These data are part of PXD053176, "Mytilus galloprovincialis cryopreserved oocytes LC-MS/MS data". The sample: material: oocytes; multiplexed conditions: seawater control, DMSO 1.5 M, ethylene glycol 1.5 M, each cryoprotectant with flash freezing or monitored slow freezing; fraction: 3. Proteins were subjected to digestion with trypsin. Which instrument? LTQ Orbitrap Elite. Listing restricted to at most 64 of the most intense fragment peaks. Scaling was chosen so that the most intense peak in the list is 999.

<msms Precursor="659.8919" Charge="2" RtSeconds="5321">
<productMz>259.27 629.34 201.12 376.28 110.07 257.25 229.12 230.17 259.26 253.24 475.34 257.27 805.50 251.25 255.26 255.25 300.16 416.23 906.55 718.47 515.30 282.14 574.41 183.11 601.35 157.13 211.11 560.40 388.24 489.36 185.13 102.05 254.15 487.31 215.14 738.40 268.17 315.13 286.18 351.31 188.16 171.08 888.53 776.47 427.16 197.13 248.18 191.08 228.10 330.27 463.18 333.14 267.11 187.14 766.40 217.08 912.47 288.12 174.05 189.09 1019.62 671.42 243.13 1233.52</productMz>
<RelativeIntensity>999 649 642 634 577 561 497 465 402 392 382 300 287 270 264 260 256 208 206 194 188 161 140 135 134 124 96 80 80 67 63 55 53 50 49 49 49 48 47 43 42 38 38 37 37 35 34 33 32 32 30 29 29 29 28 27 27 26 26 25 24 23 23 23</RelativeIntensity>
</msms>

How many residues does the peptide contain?
A total of 11 residues.

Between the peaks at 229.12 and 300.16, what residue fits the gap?
The gap amounts to 71.04; the matching residue is alanine (A) at residue mass 71.04.

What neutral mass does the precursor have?
1317.769 Da, i.e. (m/z − 1.00728) × 2.

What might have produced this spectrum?
EVALTSGSVVK[TMT6plex] (0.99)

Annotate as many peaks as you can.
y1 +K[TMT6plex]	376.28
y2 +V	475.34
y3 +V	574.41
y5 +GS	718.47
y6 +S	805.50
y7 +T	906.55
y8 +L	1019.62
b2 +EV	229.12
b3 +A	300.16
y7-H2O	888.53
b2-H2O	211.11
b3-H2O	282.14
a1	102.05
a2	201.12
int ALT-H2O	268.17
int ALT	286.18
int TSGS	333.14
intact tag	230.17

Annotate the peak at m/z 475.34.
The peak at m/z 475.34 comes from y2, that is, the last 2 residues (VK), charge 1+.

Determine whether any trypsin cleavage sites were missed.
None.

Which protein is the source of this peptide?
Uncharacterized protein (MGAL_10B034230, A0A8B6GA40), residues 61 to 71; it is shared, with other genes numbering 3.

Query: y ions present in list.
y1, y2, y3, y5, y6, y7 and y8.